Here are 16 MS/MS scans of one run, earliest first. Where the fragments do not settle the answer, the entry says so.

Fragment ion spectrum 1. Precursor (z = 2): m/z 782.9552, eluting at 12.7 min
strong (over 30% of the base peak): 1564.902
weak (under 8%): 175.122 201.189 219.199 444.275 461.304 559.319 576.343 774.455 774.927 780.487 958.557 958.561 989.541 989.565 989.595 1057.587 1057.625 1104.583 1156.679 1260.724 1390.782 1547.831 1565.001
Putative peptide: [iTRAQ8plex]-RDPTLAVVAYR
Conf.: 90%
Fragment assignments: 175.122 (y1); 444.275 (b5^2+); 559.319 (b2-NH3); 576.343 (b2); 774.455 (b4); 958.561 (b6); 989.565 (y9); 1057.625 (b7); 1104.583 (y10); 1156.679 (b8); 1390.782 (b10); 1564.902 (precursor)

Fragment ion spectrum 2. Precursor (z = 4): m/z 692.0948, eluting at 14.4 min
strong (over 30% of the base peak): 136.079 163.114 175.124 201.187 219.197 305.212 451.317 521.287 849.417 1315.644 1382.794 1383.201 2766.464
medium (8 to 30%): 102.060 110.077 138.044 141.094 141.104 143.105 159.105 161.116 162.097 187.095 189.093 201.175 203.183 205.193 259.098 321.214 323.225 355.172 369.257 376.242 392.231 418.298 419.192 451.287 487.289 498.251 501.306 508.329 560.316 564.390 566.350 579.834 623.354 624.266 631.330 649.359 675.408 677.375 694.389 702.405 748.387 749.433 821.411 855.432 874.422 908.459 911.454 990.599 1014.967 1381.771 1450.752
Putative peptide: [iTRAQ8plex]-K[iTRAQ8plex]YEEYELRGDEEEQIAR
Conf.: 50%
Alternative assignments: [iTRAQ8plex]-AWSNAQSSSSSGC[Carbamidomethyl]RRNHHK[iTRAQ8plex] (10%); anything else (40%)
More than one sequence is compatible with the scan.
Fragment assignments for the first candidate: 305.212 (intact tag); 369.257 (b1^2+); 487.289 (y4); 579.834 (b4^2+); 631.330 (b10^3+); 874.422 (y7); 1014.967 (y16^2+); 1315.644 (y11); 1383.201 (precursor^2+); 1450.752 (b6)

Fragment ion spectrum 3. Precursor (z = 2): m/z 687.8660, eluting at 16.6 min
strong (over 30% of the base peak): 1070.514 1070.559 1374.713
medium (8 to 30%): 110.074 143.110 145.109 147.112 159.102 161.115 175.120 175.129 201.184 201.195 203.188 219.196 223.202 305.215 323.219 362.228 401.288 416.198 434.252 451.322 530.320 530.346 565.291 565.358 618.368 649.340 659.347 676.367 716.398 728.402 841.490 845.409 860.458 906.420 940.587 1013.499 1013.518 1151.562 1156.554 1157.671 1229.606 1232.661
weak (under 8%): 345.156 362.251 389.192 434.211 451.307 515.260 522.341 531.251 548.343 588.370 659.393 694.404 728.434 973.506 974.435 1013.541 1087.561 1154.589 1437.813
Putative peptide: [iTRAQ8plex]-GPAEADELLR
Conf.: 90%
Fragment assignments: 175.120 (y1); 305.215 (intact tag); 362.228 (b1); 401.288 (y3); 530.320 (b3); 716.398 (y6); 1013.518 (y9); 1087.561 (b8)

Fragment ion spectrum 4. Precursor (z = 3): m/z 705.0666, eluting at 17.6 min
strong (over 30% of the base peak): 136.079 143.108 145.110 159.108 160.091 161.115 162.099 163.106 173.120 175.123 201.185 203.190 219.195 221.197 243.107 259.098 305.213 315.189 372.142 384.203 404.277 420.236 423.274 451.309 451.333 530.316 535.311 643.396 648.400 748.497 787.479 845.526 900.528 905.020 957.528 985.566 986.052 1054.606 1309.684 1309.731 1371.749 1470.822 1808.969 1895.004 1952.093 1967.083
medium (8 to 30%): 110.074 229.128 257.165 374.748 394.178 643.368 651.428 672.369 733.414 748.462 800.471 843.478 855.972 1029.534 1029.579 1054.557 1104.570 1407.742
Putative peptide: [iTRAQ8plex]-VMLRPASPGTGVIAGGAVR
Conf.: 90%
Fragment assignments: 257.165 (y2-NH3); 305.213 (intact tag); 404.277 (b1); 530.316 (b7^2+); 535.311 (b2); 643.396 (y7); 648.400 (b3); 733.414 (y16^2+); 787.479 (b4-NH3); 900.528 (y10); 1054.606 (y12); 1309.731 (y15); 1371.749 (b11); 1470.822 (b12)

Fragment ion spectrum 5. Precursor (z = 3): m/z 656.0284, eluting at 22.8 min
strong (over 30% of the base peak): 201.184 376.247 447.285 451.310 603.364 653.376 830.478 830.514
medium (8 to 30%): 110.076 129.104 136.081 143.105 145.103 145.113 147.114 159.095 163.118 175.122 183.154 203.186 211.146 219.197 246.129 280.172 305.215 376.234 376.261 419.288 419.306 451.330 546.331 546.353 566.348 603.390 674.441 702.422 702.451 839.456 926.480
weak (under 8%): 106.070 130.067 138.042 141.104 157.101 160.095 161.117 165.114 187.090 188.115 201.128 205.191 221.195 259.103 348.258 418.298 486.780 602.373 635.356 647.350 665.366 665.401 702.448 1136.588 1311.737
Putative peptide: [iTRAQ8plex]-AAVGVQPLSWSDK[iTRAQ8plex]
Conf.: 99%
Fragment assignments: 348.258 (a1); 376.247 (b1); 419.288 (a2); 447.285 (b2); 451.310 (y1); 546.353 (b3); 566.348 (y2); 635.356 (y3-H2O); 653.376 (y3); 702.448 (b5); 830.514 (b6); 839.456 (y4); 926.480 (y5)

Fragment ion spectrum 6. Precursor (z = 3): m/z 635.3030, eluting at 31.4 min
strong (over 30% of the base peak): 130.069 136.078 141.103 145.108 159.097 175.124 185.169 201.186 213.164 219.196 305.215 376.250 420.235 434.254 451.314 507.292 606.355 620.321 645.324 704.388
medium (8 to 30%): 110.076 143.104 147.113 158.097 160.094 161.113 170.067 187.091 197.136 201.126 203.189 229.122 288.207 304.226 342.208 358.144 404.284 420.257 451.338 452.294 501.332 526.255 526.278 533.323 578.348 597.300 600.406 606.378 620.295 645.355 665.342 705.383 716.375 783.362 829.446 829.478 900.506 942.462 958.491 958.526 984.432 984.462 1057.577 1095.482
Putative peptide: [iTRAQ8plex]-AMVWQNSWAYSTR
Conf.: 99%
Fragment assignments: 136.078 (imm. Y); 305.215 (intact tag); 376.250 (b1); 507.292 (b2); 526.255 (y4); 597.300 (y5); 606.355 (b3); 984.462 (y8); 1095.482 (y9-NH3)

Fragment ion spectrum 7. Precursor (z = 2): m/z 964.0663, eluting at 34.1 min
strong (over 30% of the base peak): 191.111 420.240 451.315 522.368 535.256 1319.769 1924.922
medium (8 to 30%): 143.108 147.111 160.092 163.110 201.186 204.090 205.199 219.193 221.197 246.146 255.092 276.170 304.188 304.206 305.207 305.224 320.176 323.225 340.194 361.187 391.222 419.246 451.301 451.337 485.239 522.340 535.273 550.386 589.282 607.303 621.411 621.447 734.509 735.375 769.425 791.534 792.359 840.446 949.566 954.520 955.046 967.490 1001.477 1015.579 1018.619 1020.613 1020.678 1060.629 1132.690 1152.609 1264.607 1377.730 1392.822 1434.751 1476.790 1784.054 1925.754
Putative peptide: [iTRAQ8plex]-DDLFNINAGIVK[iTRAQ8plex]
Conf.: 90%
Fragment assignments: 420.240 (b1); 451.315 (y1); 535.273 (b2); 550.386 (y2); 791.534 (y5); 955.046 (precursor-H2O^2+); 1132.690 (y8); 1377.730 (b10); 1476.790 (b11)

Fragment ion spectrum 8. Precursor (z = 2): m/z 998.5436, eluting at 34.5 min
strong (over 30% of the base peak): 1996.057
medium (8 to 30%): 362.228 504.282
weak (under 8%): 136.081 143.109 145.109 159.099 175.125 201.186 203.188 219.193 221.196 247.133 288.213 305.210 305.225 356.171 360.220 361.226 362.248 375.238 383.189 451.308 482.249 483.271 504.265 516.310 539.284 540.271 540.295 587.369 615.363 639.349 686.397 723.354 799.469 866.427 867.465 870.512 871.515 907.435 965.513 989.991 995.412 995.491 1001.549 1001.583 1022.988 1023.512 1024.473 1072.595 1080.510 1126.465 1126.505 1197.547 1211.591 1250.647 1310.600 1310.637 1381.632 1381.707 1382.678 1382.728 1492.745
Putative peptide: [iTRAQ8plex]-GPGVALAMYNVDESIR
Conf.: 90%
Fragment assignments: 362.228 (b1); 375.238 (y3); 504.282 (y4); 516.310 (b3); 995.491 (y8); 1001.583 (b8); 1126.505 (y9); 1197.547 (y10); 1310.637 (y11); 1996.057 (precursor)

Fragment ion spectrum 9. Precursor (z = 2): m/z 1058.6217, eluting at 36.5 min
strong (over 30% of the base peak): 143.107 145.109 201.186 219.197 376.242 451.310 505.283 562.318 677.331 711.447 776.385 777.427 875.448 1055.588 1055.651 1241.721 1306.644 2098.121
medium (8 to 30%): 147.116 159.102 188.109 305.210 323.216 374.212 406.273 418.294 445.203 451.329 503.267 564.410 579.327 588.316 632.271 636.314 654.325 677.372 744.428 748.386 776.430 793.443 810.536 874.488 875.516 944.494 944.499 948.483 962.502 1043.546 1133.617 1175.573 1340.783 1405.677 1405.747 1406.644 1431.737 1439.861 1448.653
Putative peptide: [iTRAQ8plex]-AEGDVVSVNMVFLK[iTRAQ8plex]
Conf.: 99%
Fragment assignments: 305.210 (intact tag); 451.310 (y1); 505.283 (b2); 562.318 (b3); 564.410 (y2); 677.331 (b4); 810.536 (y4); 944.499 (b7-H2O); 962.502 (b7); 1241.721 (y8); 1306.644 (b10); 1340.783 (y9); 1405.747 (b11); 1439.861 (y10)

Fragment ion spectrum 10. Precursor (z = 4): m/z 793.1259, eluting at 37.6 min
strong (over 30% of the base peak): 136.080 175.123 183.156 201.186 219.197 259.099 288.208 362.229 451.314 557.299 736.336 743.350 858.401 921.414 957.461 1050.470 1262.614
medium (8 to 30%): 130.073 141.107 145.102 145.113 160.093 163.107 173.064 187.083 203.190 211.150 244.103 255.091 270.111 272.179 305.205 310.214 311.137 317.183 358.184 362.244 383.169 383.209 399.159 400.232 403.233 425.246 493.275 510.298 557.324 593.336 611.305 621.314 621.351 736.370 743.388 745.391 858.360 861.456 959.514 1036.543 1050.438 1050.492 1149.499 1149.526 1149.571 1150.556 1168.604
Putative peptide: [iTRAQ8plex]-GMQDGQEVLFYEDGEPIVDGEPGDLR
Conf.: 90%
Fragment assignments: 175.123 (y1); 270.111 (int PGD); 288.208 (y2); 310.214 (int PIV); 362.229 (b1); 403.233 (y3); 493.275 (b2); 557.299 (y5); 593.336 (a3); 611.305 (int PIVDGE); 736.370 (b4); 858.401 (y8); 957.461 (y9); 1050.492 (b7); 1149.571 (b8); 1150.556 (y11-NH3); 1262.614 (b9)

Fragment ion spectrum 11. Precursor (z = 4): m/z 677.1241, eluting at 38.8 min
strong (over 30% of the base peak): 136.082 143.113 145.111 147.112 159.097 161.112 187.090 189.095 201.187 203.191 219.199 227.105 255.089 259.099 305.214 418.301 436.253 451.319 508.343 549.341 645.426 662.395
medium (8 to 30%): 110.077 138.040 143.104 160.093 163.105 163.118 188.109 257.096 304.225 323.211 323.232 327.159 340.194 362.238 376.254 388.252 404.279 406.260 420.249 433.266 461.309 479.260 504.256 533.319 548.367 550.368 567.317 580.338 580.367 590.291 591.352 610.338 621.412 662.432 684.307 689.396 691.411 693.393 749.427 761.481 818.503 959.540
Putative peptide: [iTRAQ8plex]-MIIVGSITGNTNTLAGNVPPK[iTRAQ8plex]
Conf.: 90%
Fragment assignments: 305.214 (intact tag); 323.211 (y3^2+); 436.253 (b1); 451.319 (y1); 548.367 (y2); 549.341 (b2); 645.426 (y3); 662.432 (b3); 761.481 (b4); 818.503 (b5)

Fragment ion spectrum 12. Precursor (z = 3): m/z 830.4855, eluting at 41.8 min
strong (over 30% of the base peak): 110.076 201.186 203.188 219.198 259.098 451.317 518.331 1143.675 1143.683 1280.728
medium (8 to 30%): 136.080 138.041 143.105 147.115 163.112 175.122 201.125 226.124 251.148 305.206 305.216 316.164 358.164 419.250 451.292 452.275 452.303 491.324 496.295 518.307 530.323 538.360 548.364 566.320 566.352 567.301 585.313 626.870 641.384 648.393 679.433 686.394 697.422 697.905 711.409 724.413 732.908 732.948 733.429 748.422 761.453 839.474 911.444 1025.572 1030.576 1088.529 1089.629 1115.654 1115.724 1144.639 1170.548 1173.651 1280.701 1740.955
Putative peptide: [iTRAQ8plex]-FDRPPLLHLAFQALDK[iTRAQ8plex]
Conf.: 99%
Fragment assignments: 451.317 (y1); 452.275 (b1); 566.352 (y2); 567.301 (b2); 679.433 (y3); 697.422 (b9^2+); 724.413 (b10-NH3^2+); 732.948 (b10^2+); 733.429 (y4-NH3); 1143.683 (b7); 1280.728 (b8)

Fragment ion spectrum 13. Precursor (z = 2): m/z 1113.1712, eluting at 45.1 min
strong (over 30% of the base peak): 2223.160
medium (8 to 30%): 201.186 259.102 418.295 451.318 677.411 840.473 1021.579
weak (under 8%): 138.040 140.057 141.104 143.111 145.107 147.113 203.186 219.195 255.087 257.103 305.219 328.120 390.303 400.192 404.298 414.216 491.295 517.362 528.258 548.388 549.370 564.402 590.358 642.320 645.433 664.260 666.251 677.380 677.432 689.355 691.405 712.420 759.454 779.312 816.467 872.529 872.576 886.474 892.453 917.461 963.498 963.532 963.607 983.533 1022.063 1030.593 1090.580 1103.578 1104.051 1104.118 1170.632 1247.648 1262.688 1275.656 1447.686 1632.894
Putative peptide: [iTRAQ8plex]-WVTSNAWIGQTLLK[iTRAQ8plex]
Conf.: 90%
Fragment assignments: 451.318 (y1); 491.295 (b1); 564.402 (y2); 590.358 (b2); 691.405 (b3); 963.532 (b6); 963.607 (y6); 1262.688 (b8)

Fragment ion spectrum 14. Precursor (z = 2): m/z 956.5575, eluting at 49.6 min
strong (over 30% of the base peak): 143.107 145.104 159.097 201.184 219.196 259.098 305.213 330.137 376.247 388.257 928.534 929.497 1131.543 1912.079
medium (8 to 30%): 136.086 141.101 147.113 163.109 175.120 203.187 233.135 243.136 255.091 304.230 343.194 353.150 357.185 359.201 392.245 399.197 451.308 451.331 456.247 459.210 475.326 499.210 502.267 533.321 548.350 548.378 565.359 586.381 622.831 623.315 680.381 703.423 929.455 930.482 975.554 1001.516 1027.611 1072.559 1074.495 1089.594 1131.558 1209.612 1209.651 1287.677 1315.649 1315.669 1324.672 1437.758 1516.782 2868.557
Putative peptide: [iTRAQ8plex]-AVLDYALFQLTPTR
Conf.: 90%
Fragment assignments: 175.120 (y1); 376.247 (b1); 456.247 (y4-H2O); 703.423 (b4); 975.554 (y8); 1209.651 (y10); 1324.672 (y11); 1437.758 (y12); 1912.079 (precursor)

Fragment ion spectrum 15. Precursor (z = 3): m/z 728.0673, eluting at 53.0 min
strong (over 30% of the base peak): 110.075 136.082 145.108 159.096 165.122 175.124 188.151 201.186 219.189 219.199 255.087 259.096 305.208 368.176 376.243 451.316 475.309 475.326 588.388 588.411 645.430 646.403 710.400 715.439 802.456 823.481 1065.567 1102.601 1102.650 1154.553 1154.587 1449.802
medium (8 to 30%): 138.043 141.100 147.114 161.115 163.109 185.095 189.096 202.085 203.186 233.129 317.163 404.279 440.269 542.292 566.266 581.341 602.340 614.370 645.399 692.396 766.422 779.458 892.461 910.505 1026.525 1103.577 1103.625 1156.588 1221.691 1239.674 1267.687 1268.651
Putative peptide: [iTRAQ8plex]-YLEISDEILSTYK[iTRAQ8plex]
Conf.: 99%
Fragment assignments: 451.316 (y1); 614.370 (y2); 692.396 (b3-H2O); 710.400 (b3); 715.439 (y3); 802.456 (y4); 823.481 (b4); 910.505 (b5); 1154.587 (b7); 1239.674 (a8); 1267.687 (b8); 1449.802 (b10-H2O)

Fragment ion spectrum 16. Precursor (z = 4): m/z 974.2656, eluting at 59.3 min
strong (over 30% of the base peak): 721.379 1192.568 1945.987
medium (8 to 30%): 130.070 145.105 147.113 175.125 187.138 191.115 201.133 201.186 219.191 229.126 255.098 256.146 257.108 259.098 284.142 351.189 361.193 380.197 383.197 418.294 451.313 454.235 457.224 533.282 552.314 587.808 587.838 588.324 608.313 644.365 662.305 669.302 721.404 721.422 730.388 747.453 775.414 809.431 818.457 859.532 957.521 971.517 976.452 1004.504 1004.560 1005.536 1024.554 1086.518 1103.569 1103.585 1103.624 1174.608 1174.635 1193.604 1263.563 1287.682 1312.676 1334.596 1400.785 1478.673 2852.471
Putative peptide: [iTRAQ8plex]-TSDIPWVALIGQSVSIASAQSGSAASENSLETAWR
Conf.: 90%
Fragment assignments: 361.193 (y2); 533.282 (y4); 608.313 (b3); 721.404 (b4); 775.414 (y6); 818.457 (b5); 1103.585 (b7); 1174.635 (b8); 1192.568 (y10); 1400.785 (b10); 1478.673 (y14)

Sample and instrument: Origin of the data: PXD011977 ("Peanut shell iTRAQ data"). The sample derives from Arachis hypogaea. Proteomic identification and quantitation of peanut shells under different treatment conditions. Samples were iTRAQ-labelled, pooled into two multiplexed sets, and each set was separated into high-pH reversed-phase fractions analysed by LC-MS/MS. Experimental condition: run type: fraction series; material: shell; extract: high-pH reversed-phase peptide fraction; itraq channels: mixed treatment conditions. Peptides were generated by digestion with trypsin. Measured on TripleTOF 5600.